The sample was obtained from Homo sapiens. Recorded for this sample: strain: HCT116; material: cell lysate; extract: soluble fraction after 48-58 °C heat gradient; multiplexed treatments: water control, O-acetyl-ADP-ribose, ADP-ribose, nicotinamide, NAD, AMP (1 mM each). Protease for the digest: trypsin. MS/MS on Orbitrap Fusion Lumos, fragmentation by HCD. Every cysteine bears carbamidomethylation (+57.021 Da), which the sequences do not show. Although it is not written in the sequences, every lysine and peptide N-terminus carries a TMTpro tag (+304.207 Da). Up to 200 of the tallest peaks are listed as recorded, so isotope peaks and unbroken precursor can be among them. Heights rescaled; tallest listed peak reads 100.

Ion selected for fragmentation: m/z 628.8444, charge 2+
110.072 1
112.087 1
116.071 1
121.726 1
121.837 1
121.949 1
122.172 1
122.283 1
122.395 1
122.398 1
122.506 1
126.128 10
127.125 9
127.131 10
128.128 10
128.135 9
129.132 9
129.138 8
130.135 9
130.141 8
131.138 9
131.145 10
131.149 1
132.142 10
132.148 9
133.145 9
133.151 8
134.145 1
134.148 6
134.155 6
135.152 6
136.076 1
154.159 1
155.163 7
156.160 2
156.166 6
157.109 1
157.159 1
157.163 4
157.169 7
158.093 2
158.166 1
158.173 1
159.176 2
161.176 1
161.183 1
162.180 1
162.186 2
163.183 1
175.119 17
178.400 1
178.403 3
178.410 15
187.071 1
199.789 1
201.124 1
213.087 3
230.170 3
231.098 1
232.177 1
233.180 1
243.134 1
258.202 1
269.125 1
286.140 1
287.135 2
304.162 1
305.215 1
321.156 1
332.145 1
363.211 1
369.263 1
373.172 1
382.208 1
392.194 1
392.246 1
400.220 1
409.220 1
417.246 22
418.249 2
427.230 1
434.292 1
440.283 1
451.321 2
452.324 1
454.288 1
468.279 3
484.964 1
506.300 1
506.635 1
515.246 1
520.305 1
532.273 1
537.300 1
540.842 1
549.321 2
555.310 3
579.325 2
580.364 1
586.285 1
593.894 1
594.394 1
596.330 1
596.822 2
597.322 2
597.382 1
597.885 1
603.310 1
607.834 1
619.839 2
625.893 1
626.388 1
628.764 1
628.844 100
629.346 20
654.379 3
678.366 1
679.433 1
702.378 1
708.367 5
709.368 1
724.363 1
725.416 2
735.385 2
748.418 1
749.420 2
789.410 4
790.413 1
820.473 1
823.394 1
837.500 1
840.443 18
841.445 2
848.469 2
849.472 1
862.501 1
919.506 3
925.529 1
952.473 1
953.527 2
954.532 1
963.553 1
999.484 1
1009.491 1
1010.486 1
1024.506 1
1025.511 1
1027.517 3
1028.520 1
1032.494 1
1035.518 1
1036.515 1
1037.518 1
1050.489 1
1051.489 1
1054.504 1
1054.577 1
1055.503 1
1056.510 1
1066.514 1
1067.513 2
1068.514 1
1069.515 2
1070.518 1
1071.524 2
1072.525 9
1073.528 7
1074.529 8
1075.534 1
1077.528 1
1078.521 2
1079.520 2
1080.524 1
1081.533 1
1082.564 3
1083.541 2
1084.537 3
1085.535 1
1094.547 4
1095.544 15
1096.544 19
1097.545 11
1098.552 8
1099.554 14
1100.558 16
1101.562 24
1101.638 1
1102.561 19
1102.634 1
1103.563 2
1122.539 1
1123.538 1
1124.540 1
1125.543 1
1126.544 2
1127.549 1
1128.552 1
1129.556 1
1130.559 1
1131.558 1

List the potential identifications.
YSVADIER (confident)

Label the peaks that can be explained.
y1 +R 175.119
y2 +E 304.162
y3 +I 417.246
y4 +D 532.273
y5 +A 603.310
y6 +V 702.378
y7 +S 789.410
b1 +Y 468.279
b2 +S 555.310
b3 +V 654.379
b4 +A 725.416
b5 +D 840.443
b6 +I 953.527
b7 +E 1082.564
y1-H2O 157.109
y1-NH3 158.093
y2-NH3 287.135
y3-NH3 400.220
y4-NH3 515.246
y5-NH3 586.285
b2-H2O 537.300
a1 440.283
a3 626.388
a6 925.529
a7 1054.577
p-H2O++ 619.839
p++ 628.844
VAD internal 286.140
SVAD internal 373.172
immonium R-NH3 112.087
immonium Y 136.076
whole tag 305.215
reporter ion 126.128
reporter ion 127.125
reporter ion 127.131
reporter ion 128.128
reporter ion 128.135
reporter ion 129.132
reporter ion 129.138
reporter ion 130.135
reporter ion 130.141
reporter ion 131.138
reporter ion 131.145
reporter ion 131.149
reporter ion 132.142
reporter ion 132.148
reporter ion 133.145
reporter ion 133.151
reporter ion 134.145
reporter ion 134.148
reporter ion 134.155
reporter ion 135.152
y3 isotope 418.249
p++ isotope 629.346
y7 isotope 790.413
b5 isotope 841.445
b6 isotope 954.532

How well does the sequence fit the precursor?
Theory gives m/z 628.8439; the error is then +0.7 ppm.

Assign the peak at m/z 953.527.
m/z 953.527 is assigned as b6, that is, the first 6 residues (YSVADI), charge 1+.

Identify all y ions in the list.
y1, y2, y3, y4, y5, y6 and y7.

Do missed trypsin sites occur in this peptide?
None present.